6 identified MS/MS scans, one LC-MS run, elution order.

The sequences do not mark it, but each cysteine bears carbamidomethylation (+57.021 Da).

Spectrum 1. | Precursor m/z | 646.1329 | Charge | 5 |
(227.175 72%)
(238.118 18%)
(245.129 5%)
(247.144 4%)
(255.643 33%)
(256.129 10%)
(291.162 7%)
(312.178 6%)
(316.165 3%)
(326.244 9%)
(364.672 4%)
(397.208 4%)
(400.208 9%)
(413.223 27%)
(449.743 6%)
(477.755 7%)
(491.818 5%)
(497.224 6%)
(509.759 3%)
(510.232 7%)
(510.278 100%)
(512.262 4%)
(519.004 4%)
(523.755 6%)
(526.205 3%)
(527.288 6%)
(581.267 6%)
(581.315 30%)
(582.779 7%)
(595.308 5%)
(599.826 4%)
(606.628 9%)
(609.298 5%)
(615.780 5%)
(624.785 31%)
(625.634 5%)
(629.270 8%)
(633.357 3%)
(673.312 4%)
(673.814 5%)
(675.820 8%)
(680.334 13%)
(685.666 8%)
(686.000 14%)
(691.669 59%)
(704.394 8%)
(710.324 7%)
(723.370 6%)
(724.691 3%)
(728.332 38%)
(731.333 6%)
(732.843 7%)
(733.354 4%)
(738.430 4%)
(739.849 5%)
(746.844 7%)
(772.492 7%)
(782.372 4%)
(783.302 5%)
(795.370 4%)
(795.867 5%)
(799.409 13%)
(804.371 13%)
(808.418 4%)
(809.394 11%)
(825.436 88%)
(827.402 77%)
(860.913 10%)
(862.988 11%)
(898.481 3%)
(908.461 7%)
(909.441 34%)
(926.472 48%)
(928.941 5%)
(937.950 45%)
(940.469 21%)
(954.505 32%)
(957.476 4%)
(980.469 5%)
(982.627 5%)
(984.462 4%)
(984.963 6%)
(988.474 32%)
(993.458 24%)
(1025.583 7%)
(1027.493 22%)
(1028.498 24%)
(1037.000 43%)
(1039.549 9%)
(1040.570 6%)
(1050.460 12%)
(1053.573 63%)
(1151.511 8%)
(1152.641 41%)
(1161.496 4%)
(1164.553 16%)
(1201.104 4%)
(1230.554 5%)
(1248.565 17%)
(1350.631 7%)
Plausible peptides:
1) LLVFAGHTDVVPTGPLEQWHSDPFAPTHR via the M+2 peak - confident, 99%
Cleavages seen: 21 of 28; From protein: Succinyl-diaminopimelate desuccinylase (dapE, Q0KA02)
Annotated peaks:
* 312.178 = y_2+
* 413.223 = y_3+
* 510.278 = y_4+
* 255.643 = y_4++
* 581.315 = y_5+
* 291.162 = y_5++
* 825.436 = y_7+
* 940.469 = y_8+
* 1027.493 = y_9+
* 1164.553 = y_10+
* 582.779 = y_10++
* 1350.631 = y_11+
* 675.820 = y_11++
* 739.849 = y_12++
* 804.371 = y_13++
* 860.913 = y_14++
* 909.441 = y_15++
* 606.628 = y_15+++
* 937.950 = y_16++
* 625.634 = y_16+++
* 988.474 = y_17++
* 1037.000 = y_18++
* 691.669 = y_18+++
* 724.691 = y_19+++
* 227.175 = b_2+
* 326.244 = b_3+
* 738.430 = b_7+
* 954.505 = b_9+
* 477.755 = b_9++
* 1053.573 = b_10+
* 527.288 = b_10++
* 1152.641 = b_11+
* 808.418 = y_7-NH3+
* 731.333 = y_12-NH3++
* 795.370 = y_13-H2O++
* 928.941 = y_16-H2O++
* 1025.583 = a_10+
* 238.118 = internal PTG-H2O
* 245.129 = internal PF
* 247.144 = internal VF
* 256.129 = internal PTG
* 316.165 = internal PFA
* 397.208 = internal GPLE
* 526.205 = internal WHSD
* 595.308 = internal PTGPLE
* 795.867 = y_13-H2O++ 13C
* 1028.498 = y_9+ 13C

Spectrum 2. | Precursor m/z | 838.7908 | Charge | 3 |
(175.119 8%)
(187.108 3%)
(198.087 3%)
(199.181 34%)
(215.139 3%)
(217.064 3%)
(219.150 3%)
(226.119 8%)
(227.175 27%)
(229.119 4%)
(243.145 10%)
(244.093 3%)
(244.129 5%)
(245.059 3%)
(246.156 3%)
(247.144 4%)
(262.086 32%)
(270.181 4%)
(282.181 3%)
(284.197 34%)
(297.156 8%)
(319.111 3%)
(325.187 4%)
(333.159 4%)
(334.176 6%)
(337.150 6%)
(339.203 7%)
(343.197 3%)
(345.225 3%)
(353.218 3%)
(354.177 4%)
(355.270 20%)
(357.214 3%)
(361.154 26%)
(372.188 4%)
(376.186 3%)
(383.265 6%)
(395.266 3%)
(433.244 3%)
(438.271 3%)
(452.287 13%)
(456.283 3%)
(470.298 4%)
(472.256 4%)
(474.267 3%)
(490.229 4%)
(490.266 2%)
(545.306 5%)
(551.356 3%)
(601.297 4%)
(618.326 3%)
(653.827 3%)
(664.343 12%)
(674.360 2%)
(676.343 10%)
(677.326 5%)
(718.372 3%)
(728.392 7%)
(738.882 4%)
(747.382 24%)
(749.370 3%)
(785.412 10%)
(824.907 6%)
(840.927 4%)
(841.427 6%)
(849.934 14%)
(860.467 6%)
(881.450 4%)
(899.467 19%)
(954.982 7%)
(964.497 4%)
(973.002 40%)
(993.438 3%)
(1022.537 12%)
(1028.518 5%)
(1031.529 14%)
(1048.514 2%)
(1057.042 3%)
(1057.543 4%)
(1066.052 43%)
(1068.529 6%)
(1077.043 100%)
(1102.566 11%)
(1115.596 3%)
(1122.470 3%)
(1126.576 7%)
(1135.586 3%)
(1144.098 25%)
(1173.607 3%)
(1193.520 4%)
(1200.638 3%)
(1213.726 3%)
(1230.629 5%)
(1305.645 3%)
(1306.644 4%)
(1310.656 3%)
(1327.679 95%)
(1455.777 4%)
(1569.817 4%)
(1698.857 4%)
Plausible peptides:
1) LLGVSVFVENKPGAAGNIAMAEVAR via the M+1 peak - confident, 99%
Cleavages seen: 23 of 24; From protein: Probable extra-cytoplasmic solute receptor (H16_B0512, Q0K3W5)
Annotated peaks:
* 175.119 = y_1+
* 246.156 = y_2+
* 345.225 = y_3+
* 474.267 = y_4+
* 545.306 = y_5+
* 676.343 = y_6+
* 747.382 = y_7+
* 860.467 = y_8+
* 1031.529 = y_10+
* 1102.566 = y_11+
* 1173.607 = y_12+
* 1230.629 = y_13+
* 1327.679 = y_14+
* 664.343 = y_14++
* 1455.777 = y_15+
* 728.392 = y_15++
* 1569.817 = y_16+
* 785.412 = y_16++
* 1698.857 = y_17+
* 849.934 = y_17++
* 899.467 = y_18++
* 973.002 = y_19++
* 1022.537 = y_20++
* 1066.052 = y_21++
* 1115.596 = y_22++
* 1144.098 = y_23++
* 1200.638 = y_24++
* 227.175 = b_2+
* 284.197 = b_3+
* 383.265 = b_4+
* 470.298 = b_5+
* 1310.656 = y_14-NH3+
* 840.927 = y_17-H2O++
* 841.427 = y_17-NH3++
* 964.497 = y_19-NH3++
* 1057.042 = y_21-H2O++
* 1057.543 = y_21-NH3++
* 1135.586 = y_23-NH3++
* 452.287 = b_5-H2O+
* 551.356 = b_6-H2O+
* 199.181 = a_2+
* 355.270 = a_4+
* 187.108 = internal VS
* 219.150 = internal VF-CO
* 226.119 = internal PGA
* 229.119 = internal VE
* 243.145 = internal NK
* 244.093 = internal EN
* 244.129 = internal GVS
* 247.144 = internal VF
* 270.181 = internal LGV
* 297.156 = internal PGAA
* 334.176 = internal SVF
* 343.197 = internal GVSV
* 354.177 = internal PGAAG
* 357.214 = internal LGVS
* 372.188 = internal ENK
* 376.186 = internal FVE
* 433.244 = internal VSVF
* 490.229 = internal FVEN

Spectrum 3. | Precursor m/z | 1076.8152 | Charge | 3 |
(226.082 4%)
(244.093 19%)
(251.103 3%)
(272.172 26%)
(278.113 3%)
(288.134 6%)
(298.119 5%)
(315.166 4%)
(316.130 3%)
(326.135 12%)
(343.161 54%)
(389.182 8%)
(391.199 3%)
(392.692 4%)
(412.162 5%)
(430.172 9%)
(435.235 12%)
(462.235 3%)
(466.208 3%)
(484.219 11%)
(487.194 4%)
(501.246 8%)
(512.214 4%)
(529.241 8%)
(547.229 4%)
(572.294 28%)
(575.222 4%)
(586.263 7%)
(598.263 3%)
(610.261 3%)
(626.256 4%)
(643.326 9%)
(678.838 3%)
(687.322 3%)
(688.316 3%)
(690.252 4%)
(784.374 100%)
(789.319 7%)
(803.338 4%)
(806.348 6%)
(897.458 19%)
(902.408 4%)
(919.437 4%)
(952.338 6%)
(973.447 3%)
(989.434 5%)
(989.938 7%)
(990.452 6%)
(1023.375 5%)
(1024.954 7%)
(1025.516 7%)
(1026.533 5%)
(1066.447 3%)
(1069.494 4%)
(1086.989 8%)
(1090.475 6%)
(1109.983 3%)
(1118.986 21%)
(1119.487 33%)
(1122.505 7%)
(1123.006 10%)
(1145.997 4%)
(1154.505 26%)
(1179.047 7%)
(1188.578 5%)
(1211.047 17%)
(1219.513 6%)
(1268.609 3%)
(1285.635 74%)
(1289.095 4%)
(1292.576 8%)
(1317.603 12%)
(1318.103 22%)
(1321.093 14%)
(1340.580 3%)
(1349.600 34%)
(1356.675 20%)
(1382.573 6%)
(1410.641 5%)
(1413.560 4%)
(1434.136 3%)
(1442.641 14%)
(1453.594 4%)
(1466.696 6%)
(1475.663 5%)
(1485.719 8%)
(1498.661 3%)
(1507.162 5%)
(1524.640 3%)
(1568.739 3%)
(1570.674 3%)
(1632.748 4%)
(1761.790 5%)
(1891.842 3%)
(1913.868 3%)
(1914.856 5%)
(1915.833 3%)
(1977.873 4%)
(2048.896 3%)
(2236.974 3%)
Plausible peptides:
1) VNEWGGYLAGMASEEM(+15.99)EAPYQIPDHYPR via the M+2 peak - confident, 99%
Cleavages seen: 24 of 27; From protein: Fructose-1,6-bisphosphatase class 1 2 (fbp2, P19911)
Annotated peaks:
* 272.172 = y_2+
* 435.235 = y_3+
* 572.294 = y_4+
* 687.322 = y_5+
* 784.374 = y_6+
* 392.692 = y_6++
* 897.458 = y_7+
* 1025.516 = y_8+
* 1188.578 = y_9+
* 1285.635 = y_10+
* 643.326 = y_10++
* 1356.675 = y_11+
* 678.838 = y_11++
* 1485.719 = y_12+
* 1632.748 = y_13+
* 1761.790 = y_14+
* 1977.873 = y_16+
* 989.434 = y_16++
* 2048.896 = y_17+
* 1024.954 = y_17++
* 1090.475 = y_18++
* 2236.974 = y_19+
* 1118.986 = y_19++
* 1154.505 = y_20++
* 1211.047 = y_21++
* 1292.576 = y_22++
* 1321.093 = y_23++
* 1349.600 = y_24++
* 1442.641 = y_25++
* 1507.162 = y_26++
* 343.161 = b_3+
* 529.241 = b_4+
* 586.263 = b_5+
* 806.348 = b_7+
* 919.437 = b_8+
* 1268.609 = y_10-NH3+
* 1913.868 = y_16-CH4SO+
* 1086.989 = y_19-CH4SO++
* 1109.983 = y_19-H2O++
* 1122.505 = y_20-CH4SO++
* 1145.997 = y_20-NH3++
* 1179.047 = y_21-CH4SO++
* 1289.095 = y_23-CH4SO++
* 1317.603 = y_24-CH4SO++
* 1410.641 = y_25-CH4SO++
* 1434.136 = y_25-NH3++
* 1498.661 = y_26-NH3++
* 326.135 = b_3-NH3+
* 512.214 = b_4-NH3+
* 626.256 = b_6-NH3+
* 789.319 = b_7-NH3+
* 902.408 = b_8-NH3+
* 973.447 = b_9-NH3+
* 315.166 = a_3+
* 501.246 = a_4+
* 226.082 = internal NE-H2O
* 244.093 = internal NE
* 278.113 = internal GGY
* 288.134 = internal EW-CO
* 298.119 = internal EW-H2O
* 316.130 = internal EW
* 389.182 = internal PYQ
* 391.199 = internal GGYL
* 412.162 = internal NEW-H2O
* 430.172 = internal NEW
* 487.194 = internal NEWG
* 610.261 = internal PDHYP
* 989.938 = y_16++ 13C
* 1119.487 = y_19++ 13C
* 1123.006 = y_20-CH4SO++ 13C
* 1318.103 = y_24-CH4SO++ 13C
* 1914.856 = y_16-CH4SO+ 13C

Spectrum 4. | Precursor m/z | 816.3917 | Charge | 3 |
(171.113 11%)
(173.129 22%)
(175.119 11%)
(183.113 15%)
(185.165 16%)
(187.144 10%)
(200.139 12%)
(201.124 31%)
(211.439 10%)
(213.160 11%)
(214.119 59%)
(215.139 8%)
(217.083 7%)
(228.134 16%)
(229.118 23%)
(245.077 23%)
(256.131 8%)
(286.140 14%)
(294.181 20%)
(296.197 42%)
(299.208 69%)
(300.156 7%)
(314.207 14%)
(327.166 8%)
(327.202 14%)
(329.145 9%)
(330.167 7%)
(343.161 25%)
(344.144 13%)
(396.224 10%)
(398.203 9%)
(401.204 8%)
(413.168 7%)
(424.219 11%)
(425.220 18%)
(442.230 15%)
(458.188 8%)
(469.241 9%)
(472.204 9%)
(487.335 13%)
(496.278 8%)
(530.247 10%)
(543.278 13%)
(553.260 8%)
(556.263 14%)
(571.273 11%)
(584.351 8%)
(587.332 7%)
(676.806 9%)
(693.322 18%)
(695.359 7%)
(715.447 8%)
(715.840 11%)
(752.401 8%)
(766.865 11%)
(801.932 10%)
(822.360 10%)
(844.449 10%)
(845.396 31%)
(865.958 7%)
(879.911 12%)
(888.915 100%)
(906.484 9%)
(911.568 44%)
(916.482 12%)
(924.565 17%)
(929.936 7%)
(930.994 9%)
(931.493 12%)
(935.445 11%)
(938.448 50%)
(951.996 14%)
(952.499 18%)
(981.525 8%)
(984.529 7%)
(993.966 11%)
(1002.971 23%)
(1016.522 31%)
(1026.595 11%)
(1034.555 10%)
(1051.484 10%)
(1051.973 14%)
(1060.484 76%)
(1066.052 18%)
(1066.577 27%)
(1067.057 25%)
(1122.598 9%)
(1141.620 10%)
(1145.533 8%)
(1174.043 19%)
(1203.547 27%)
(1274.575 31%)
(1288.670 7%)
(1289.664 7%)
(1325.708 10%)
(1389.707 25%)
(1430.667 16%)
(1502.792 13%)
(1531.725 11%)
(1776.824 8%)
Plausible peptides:
1) VGGIDEVSGTTGVAHMLEHMMFK via the M+1 peak - confident, 99%
Cleavages seen: 18 of 22; From protein: Insulinase family protein (H16_A0364, Q0KEQ6)
Annotated peaks:
* 294.181 = y_2+
* 425.220 = y_3+
* 556.263 = y_4+
* 693.322 = y_5+
* 822.360 = y_6+
* 935.445 = y_7+
* 1203.547 = y_9+
* 1274.575 = y_10+
* 1430.667 = y_12+
* 715.840 = y_12++
* 1531.725 = y_13+
* 845.396 = y_15++
* 1776.824 = y_16+
* 888.915 = y_16++
* 938.448 = y_17++
* 1002.971 = y_18++
* 1060.484 = y_19++
* 1145.533 = y_21++
* 1174.043 = y_22++
* 214.119 = b_3+
* 327.202 = b_4+
* 442.230 = b_5+
* 571.273 = b_6+
* 879.911 = y_16-H2O++
* 929.936 = y_17-NH3++
* 993.966 = y_18-H2O++
* 1051.484 = y_19-H2O++
* 1051.973 = y_19-NH3++
* 424.219 = b_5-H2O+
* 553.260 = b_6-H2O+
* 299.208 = a_4+
* 543.278 = a_6+
* 171.113 = internal GI
* 201.124 = internal ID-CO
* 217.083 = internal DE-CO
* 228.134 = internal GGI
* 229.118 = internal ID
* 245.077 = internal DE
* 286.140 = internal GID
* 343.161 = internal GGID
* 344.144 = internal DEV

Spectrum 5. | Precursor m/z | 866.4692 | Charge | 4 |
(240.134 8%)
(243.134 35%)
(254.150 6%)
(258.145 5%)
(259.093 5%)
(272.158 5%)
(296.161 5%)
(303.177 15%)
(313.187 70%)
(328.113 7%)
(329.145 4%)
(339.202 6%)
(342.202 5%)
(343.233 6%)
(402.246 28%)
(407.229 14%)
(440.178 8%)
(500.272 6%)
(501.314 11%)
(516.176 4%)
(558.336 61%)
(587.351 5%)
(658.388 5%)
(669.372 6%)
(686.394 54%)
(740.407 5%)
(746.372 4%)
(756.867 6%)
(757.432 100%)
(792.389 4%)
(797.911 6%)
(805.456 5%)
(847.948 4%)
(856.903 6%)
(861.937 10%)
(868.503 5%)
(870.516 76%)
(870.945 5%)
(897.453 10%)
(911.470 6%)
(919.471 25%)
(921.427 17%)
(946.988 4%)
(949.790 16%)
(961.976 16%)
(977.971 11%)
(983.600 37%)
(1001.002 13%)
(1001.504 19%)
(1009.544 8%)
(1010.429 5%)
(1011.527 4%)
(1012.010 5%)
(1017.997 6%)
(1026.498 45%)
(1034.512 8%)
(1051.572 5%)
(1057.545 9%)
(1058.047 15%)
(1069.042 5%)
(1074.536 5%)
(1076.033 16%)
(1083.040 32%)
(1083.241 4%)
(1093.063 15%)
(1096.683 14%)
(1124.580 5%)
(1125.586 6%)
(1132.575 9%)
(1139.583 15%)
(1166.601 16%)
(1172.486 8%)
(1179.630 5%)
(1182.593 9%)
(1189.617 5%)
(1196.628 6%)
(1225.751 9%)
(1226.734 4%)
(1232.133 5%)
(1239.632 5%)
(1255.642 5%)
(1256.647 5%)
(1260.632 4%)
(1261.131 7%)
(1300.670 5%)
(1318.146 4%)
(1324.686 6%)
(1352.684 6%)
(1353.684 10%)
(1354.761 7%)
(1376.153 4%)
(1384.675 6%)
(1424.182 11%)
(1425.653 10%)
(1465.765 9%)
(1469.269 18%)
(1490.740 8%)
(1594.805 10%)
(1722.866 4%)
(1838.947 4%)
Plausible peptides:
1) NVVPLPLQSSADRDTALEQAEELLLAQGVVQR via the M+3 peak - probable, 90%
Cleavages seen: 13 of 31; From protein: Pyruvate kinase (pyk1, Q0KE55)
Annotated peaks:
* 303.177 = y_2+
* 402.246 = y_3+
* 501.314 = y_4+
* 558.336 = y_5+
* 686.394 = y_6+
* 757.432 = y_7+
* 870.516 = y_8+
* 983.600 = y_9+
* 1096.683 = y_10+
* 1354.761 = y_12+
* 1256.647 = y_23++
* 1469.269 = y_27++
* 313.187 = b_3+
* 1182.593 = b_22++
* 669.372 = y_6-NH3+
* 740.407 = y_7-NH3+
* 296.161 = b_3-NH3+
* 243.134 = internal LE
* 259.093 = internal EE
* 329.145 = internal EQA
* 339.202 = internal PLQ

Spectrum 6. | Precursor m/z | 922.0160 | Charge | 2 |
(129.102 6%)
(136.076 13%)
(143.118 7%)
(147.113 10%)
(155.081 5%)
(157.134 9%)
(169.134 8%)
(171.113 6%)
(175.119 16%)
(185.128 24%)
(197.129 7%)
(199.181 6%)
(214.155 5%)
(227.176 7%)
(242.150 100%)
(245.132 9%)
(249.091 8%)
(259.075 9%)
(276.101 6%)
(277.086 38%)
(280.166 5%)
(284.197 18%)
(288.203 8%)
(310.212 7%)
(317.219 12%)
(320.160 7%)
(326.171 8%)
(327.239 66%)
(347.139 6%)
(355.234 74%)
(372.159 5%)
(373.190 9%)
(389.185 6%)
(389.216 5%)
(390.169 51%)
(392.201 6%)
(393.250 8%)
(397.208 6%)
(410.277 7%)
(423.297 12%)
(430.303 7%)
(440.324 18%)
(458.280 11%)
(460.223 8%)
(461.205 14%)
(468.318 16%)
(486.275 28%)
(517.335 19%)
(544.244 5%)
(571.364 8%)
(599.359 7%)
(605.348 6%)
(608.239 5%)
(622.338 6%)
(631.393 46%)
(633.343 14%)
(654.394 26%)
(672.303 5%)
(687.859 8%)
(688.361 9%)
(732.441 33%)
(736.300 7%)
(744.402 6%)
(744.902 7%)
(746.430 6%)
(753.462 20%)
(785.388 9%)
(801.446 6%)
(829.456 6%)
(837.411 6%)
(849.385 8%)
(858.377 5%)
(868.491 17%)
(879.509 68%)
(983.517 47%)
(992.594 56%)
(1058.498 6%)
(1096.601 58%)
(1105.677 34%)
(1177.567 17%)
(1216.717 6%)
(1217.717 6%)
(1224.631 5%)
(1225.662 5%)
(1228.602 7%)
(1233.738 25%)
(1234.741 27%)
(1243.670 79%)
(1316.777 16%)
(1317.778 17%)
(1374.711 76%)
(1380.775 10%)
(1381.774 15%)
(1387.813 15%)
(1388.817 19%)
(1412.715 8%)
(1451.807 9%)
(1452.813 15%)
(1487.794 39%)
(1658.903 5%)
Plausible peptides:
1) IAGLLMFIN(+0.98)DVHSLGLK via the M+1 peak - probable, 90%
Cleavages seen: 14 of 16; From protein: ABC transporter substrate-binding protein (H16_A3660, Q0K5K4)
Annotated peaks:
* 147.113 = y_1+
* 317.219 = y_3+
* 430.303 = y_4+
* 517.335 = y_5+
* 654.394 = y_6+
* 753.462 = y_7+
* 868.491 = y_8+
* 983.517 = y_9+
* 1096.601 = y_10+
* 1243.670 = y_11+
* 622.338 = y_11++
* 1374.711 = y_12+
* 687.859 = y_12++
* 1487.794 = y_13+
* 744.402 = y_13++
* 829.456 = y_15++
* 185.128 = b_2+
* 242.150 = b_3+
* 355.234 = b_4+
* 468.318 = b_5+
* 599.359 = b_6+
* 746.430 = b_7+
* 1412.715 = b_13+
* 129.102 = y_1-H2O+
* 1225.662 = y_11-H2O+
* 157.134 = a_2+
* 214.155 = a_3+
* 327.239 = a_4+
* 440.324 = a_5+
* 571.364 = a_6+
* 143.118 = internal GL-CO
* 171.113 = internal GL
* 199.181 = internal LL-CO
* 227.176 = internal LL
* 245.132 = internal LM
* 284.197 = internal GLL
* 392.201 = internal LMF
* 688.361 = y_12++ 13C
* 744.902 = y_13++ 13C

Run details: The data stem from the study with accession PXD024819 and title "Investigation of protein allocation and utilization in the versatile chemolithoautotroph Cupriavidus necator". Sample organism: Cupriavidus necator H16. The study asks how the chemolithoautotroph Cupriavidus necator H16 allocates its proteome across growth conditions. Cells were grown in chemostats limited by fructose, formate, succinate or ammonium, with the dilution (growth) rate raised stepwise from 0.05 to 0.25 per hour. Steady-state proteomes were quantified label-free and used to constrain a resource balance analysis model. Conditions of this sample: strain: H16 (DSM 428); genome: GCA_000009285.2; material: whole cells; setting: chemostat steady state; medium: minimal medium, ammonium limitation (fructose carbon source); dilution rate: 0.25 per hour. The peptides come from proteins digested with trypsin. Instrument used: Q Exactive HF. Fragmentation used: HCD.